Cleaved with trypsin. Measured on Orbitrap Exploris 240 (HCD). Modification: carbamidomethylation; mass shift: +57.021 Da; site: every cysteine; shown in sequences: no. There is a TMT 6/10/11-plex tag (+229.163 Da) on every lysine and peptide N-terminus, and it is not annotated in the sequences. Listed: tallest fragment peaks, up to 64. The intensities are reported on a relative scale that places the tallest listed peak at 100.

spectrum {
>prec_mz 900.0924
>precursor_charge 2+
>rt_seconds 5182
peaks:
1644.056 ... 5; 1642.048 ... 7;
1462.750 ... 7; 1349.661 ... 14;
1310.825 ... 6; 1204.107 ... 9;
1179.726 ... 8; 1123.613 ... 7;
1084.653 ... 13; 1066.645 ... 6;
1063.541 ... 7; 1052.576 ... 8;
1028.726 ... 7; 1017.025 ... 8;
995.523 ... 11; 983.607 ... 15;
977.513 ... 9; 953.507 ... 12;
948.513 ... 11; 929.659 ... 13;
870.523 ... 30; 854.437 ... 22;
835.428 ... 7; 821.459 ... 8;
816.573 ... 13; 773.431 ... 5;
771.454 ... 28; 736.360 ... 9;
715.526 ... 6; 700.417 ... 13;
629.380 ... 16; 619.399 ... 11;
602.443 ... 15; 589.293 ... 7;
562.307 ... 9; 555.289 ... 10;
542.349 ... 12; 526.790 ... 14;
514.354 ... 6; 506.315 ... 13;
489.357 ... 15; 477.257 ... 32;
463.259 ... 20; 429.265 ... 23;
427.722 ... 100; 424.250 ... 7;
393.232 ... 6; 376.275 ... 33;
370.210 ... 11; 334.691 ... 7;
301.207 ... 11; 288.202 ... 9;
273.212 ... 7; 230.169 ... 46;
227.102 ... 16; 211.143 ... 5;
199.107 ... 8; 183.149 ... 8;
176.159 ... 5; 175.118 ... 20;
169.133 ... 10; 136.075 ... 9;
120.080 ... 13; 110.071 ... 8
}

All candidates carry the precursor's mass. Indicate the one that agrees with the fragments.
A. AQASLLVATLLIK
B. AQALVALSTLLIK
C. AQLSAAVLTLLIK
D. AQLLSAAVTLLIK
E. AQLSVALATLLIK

C

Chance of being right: 0.99
Peak assignments: y1 (376.28) | y2 (489.36) | y3 (602.44) | y4 (715.53) | y5 (816.57) | y6 (929.66) | y7 (1028.73) | b1 (301.21) | b2 (429.27) | b3 (542.35) | b4 (629.38) | b5 (700.42) | b6 (771.45) | b7 (870.52) | b8 (983.61) | b9 (1084.65) | b11 (1310.83) | b9-H2O (1066.65) | b10-H2O (1179.73) | a1 (273.21) | a3 (514.35) | cleaved tag (230.17)
Further peaks fit a co-eluting peptide: GHMLADVVAIIGTQDIVFGEIDR/3 at m/z 900.15, with y1 (175.12) | b2 (424.25) | b3 (555.29) | y5 (589.29) | y6 (736.36) | y7 (835.43) | b6 (854.44) | y8 (948.51) | b7 (953.51) | b8 (1052.58) | y9 (1063.54) | b9 (1123.61) | y12 (1349.66) | y13 (1462.75)